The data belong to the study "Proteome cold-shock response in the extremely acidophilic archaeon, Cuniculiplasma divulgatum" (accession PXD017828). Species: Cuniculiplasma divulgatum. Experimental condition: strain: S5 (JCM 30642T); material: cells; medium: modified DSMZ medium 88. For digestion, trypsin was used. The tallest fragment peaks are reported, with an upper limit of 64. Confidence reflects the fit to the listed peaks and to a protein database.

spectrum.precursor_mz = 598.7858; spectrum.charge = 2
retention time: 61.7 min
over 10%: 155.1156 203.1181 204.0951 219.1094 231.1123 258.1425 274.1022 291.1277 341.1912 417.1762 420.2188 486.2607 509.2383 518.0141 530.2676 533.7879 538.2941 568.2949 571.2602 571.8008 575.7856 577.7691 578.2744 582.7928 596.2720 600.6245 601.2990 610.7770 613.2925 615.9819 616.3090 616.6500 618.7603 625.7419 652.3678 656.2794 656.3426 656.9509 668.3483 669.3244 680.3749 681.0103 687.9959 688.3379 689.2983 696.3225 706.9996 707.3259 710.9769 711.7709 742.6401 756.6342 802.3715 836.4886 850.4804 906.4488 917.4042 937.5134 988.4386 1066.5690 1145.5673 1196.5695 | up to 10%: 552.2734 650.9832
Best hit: VMADIASAFSQG
Conf.: very high, 99%
Modified residues: none
Explained intensity: 22%
Backbone bonds with an ion: 7 of 11
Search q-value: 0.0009
Source protein: Large ribosomal subunit protein uL10 (rpl10, A0A1N5SI66)
Observed mass: 1195.557 Da
Order taken from the database: V1-M2, A3-D4, A8-F9, Q11-G12
Peak annotations:
m/z 1196.5695: precursor
m/z 203.1181: a2
m/z 601.2990: b6
m/z 231.1123: b2
m/z 688.3379: b7
m/z 530.2676: b5
m/z 291.1277: y3
m/z 417.1762: b4
m/z 274.1022: y3-NH3
m/z 204.0951: y2
m/z 906.4488: b9
m/z 596.2720: y6
m/z 509.2383: y5